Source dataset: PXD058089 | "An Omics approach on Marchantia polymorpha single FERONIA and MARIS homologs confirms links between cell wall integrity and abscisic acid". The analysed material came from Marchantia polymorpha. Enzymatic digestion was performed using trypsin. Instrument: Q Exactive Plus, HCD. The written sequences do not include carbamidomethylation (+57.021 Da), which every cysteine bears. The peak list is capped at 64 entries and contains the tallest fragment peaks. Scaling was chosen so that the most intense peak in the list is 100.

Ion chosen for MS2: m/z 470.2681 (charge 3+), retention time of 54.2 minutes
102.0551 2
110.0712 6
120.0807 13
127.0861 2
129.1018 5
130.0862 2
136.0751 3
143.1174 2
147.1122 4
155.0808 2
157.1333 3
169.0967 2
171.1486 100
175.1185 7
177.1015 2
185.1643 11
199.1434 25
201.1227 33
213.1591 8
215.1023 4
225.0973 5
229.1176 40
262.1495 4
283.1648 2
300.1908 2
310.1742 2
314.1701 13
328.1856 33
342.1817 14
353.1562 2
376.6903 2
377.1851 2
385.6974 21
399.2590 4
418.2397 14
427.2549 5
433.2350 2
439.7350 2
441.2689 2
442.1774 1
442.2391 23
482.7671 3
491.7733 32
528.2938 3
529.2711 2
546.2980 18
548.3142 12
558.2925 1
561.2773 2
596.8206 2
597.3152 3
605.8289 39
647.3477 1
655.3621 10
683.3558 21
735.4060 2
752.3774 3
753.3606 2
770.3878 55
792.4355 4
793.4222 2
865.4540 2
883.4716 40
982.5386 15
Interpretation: VVDIVLSHQGVSR
Confidence in the match: 0.99
Formula: C61H105N19O19
Precursor error: -0.7 ppm
Explained intensity: 91%
Bond coverage: 11 of 12
Protein match: Uncharacterized protein (AXG93_399s1250, A0A176WL04)
Fragment ions: a2 171.1486 | y7 770.3878 | y8 883.4716 | int. DI 229.1176 | y11++ 605.8289 | int. LS 201.1227 | int. VDI 328.1856 | y9++ 491.7733 | b2 199.1434 | y8++ 442.2391 | y7++ 385.6974 | y6 683.3558 | y5 546.2980 | y9 982.5386 | y6++ 342.1817 | y4 418.2397 | b3 314.1701 | y10++ 548.3142 | int. IV-CO 185.1643 | y12++ 655.3621 | int. IV 213.1591 | y1 175.1185 | H immonium 110.0712 | b4 427.2549 | int. SH 225.0973 | y2 262.1495 | int. VD 215.1023 | a4 399.2590 | y9-H2O++ 482.7671 | y7-H2O 752.3774 | y11-NH3++ 597.3152 | y8-H2O++ 433.2350 | int. DIVL 441.2689 | y5-NH3 529.2711 | y7-NH3 753.3606 | y11-H2O++ 596.8206 | int. SHQ 353.1562 | int. VLS 300.1908 | y8-H2O 865.4540 | y7-NH3++ 377.1851 | y7-H2O++ 376.6903